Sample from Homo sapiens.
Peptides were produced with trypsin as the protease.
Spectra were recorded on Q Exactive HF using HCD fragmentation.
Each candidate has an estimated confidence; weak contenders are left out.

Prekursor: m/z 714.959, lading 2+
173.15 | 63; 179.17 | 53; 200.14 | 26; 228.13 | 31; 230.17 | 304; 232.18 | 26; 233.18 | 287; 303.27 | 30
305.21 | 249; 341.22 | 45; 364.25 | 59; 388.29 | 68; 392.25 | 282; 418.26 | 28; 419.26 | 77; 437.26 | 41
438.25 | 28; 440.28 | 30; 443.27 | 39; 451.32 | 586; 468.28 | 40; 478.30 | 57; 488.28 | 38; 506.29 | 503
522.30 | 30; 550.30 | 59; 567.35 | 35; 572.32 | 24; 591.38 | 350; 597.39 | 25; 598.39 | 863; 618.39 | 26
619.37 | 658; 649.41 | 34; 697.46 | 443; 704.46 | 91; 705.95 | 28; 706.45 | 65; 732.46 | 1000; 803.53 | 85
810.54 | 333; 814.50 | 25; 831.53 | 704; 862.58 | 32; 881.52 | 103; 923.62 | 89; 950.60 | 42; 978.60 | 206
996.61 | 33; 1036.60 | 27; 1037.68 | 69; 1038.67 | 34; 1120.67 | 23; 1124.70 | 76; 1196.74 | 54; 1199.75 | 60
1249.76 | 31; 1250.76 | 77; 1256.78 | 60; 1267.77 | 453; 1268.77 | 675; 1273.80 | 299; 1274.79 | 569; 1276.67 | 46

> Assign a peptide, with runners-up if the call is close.
(+304.21)-SNILVFK(+304.21) - 0.99

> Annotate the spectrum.
m/z 732.46: b4
m/z 598.39: y2
m/z 831.53: b5
m/z 619.37: b3
m/z 451.32: y1
m/z 506.29: b2
m/z 697.46: y3
m/z 591.38: a3
m/z 810.54: y4
m/z 392.25: b1
m/z 305.21: tag ion
m/z 978.60: b6
m/z 704.46: a4
m/z 923.62: y5
m/z 803.53: a5
m/z 1037.68: y6
m/z 706.45: precursor-17(2+)
m/z 364.25: a1
m/z 478.30: a2
m/z 341.22: internal NIL
m/z 950.60: a6
m/z 488.28: b2-18
m/z 228.13: internal NI
m/z 440.28: internal NILV
m/z 705.95: precursor-18(2+)
m/z 200.14: internal NI-28
m/z 814.50: b5-17

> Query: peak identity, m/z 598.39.
The peak at m/z 598.39 belongs to y2, i.e. the last 2 residues (FK), charge 1+.

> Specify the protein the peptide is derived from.
Heat shock 70 kDa protein 14 (HSPA14, Q0VDF9), residues 191 to 197.

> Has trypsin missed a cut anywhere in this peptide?
No missed sites.

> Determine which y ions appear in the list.
y1, y2, y3, y4, y5 and y6.